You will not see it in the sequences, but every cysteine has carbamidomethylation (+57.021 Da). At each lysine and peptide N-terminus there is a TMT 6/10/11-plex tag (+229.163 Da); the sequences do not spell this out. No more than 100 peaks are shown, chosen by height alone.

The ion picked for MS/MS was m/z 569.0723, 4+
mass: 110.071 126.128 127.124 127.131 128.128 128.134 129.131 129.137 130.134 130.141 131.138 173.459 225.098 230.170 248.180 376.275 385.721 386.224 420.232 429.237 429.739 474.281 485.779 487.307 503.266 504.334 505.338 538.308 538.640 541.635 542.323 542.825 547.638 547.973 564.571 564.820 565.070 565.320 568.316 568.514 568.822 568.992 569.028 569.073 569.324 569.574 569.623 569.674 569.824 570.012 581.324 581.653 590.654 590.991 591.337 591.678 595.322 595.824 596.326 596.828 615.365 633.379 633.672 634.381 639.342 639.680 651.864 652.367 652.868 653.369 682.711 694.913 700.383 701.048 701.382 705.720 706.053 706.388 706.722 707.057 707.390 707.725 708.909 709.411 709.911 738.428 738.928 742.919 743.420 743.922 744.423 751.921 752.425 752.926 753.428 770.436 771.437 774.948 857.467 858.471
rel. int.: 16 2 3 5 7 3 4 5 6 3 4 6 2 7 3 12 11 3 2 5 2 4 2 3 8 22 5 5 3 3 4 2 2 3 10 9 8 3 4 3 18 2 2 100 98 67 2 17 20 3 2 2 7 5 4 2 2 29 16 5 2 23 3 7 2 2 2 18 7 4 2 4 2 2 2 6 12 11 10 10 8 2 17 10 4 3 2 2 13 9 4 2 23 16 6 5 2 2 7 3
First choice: SADSKQDLLSHEQK
How sure: 99%
Modified residues: only the fixed ones
Molecular formula: C89[13C]12H168N23[15N]3O32
Monoisotopic mass: 2272.2632 Da
Mass error: -1.3 ppm
Matched intensity: 81%
Cleavages seen: 10 of 13
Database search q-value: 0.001
Observed mass: 2272.260 Da
Cleavage: one end was not made by the enzyme
Residues the ladder does not order: S1-D3, S4-K5
Peak identities: 376.275 -> y1 | 504.334 -> y2 | 633.379 -> y3 | 770.436 -> y4 | 385.721 -> y4^2 | 857.467 -> y5 | 429.237 -> y5^2 | 485.779 -> y6^2 | 542.323 -> y7^2 | 503.266 -> b3 | 474.281 -> b5^2 | 538.308 -> b6^2 | 595.824 -> b7^2 | 652.367 -> b8^2 | 708.909 -> b9^2 | 752.425 -> b10^2 | 547.638 -> b11^3 | 590.654 -> b12^3 | 487.307 -> y2-NH3 | 615.365 -> y3-H2O | 420.232 -> y5-H2O^2 | 743.420 -> b10-H2O^2 | 564.571 -> precursor-H2O^4 | 564.820 -> precursor-NH3^4 | 569.073 -> precursor^4 | 225.098 -> int(SH) | 110.071 -> immonium H | 230.170 -> cleaved tag | 126.128 -> reporter | 127.124 -> reporter | 127.131 -> reporter | 128.128 -> reporter | 128.134 -> reporter | 129.131 -> reporter | 129.137 -> reporter | 130.134 -> reporter | 130.141 -> reporter | 131.138 -> reporter | 386.224 -> y4^2 13C | 429.739 -> y5^2 13C | 505.338 -> y2 13C | 542.825 -> y7^2 13C | 547.973 -> b11^3 13C | 565.070 -> precursor-NH3^4 13C | 565.320 -> precursor-NH3^4 13C2 | 569.324 -> precursor^4 13C | 569.574 -> precursor^4 13C2 | 569.824 -> precursor^4 13C3 | 590.991 -> b12^3 13C | 596.326 -> b7^2 13C | 596.828 -> b7^2 13C2 | 634.381 -> y3 13C | 652.868 -> b8^2 13C | 653.369 -> b8^2 13C2 | 709.411 -> b9^2 13C | 709.911 -> b9^2 13C2 | 743.922 -> b10-H2O^2 13C | 744.423 -> b10-H2O^2 13C2 | 752.926 -> b10^2 13C | 753.428 -> b10^2 13C2 | 771.437 -> y4 13C | 858.471 -> y5 13C

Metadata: Biological source: Homo sapiens. Sample conditions: material: sperm from semen; clinical group: normal. The digest was prepared with trypsin. Acquisition details: instrument Orbitrap Fusion, fragmentation HCD.